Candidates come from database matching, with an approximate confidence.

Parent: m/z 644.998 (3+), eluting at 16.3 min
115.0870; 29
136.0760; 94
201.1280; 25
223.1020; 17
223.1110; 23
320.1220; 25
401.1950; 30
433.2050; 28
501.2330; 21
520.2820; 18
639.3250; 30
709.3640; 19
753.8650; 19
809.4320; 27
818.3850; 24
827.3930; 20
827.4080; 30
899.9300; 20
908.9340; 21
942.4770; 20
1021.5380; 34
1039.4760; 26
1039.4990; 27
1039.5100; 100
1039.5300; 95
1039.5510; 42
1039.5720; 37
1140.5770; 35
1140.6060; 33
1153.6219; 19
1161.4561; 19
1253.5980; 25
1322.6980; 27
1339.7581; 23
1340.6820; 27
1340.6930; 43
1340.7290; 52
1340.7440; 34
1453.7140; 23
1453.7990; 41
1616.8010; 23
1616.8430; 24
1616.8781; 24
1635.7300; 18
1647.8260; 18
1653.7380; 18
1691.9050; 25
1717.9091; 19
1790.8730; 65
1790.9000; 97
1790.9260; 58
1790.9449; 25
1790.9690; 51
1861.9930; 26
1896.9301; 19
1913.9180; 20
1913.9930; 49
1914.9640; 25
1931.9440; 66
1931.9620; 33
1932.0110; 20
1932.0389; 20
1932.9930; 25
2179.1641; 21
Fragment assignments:
- 942.4770: y7
- 1039.5300: y8 +P
- 1140.5770: y9 +T
- 1340.6930: y11 +SL
- 1616.8430: y13 +YL
- 1790.9000: y15 +SS
- 1322.6980: y11-H2O
- 115.0870: a2
- 639.3250: prec-NH3^3
- 1932.9930: prec
- 136.0760: Imm-Y
Putative peptide: AASSYLSLTPEQWKSHK
Match probability: 99%
Formula: C87H133N23O27
Calculated mass: 1931.9741 Da
Bonds covered: 6 of 16
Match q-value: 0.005
Source protein: Immunoglobulin lambda constant 3 (IGLC3, P0DOY3)
Residues: 67-83
Neutral mass: 1931.972 Da

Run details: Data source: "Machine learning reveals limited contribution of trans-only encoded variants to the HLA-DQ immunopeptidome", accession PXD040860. The sample was sourced from Homo sapiens. Sample conditions: run type: fraction series; strain: IHW09093; material: HLA-homozygous B lymphoblastoid cells; medium: RPMI with 15% fetal bovine serum and sodium pyruvate; extract: HLA-DQ-bound peptides (SPVL3 antibody affinity eluate); fraction: RP-HPLC fraction 21. These peptides were analyzed without prior protease digestion. Measurements were performed with TripleTOF 5600 as the instrument.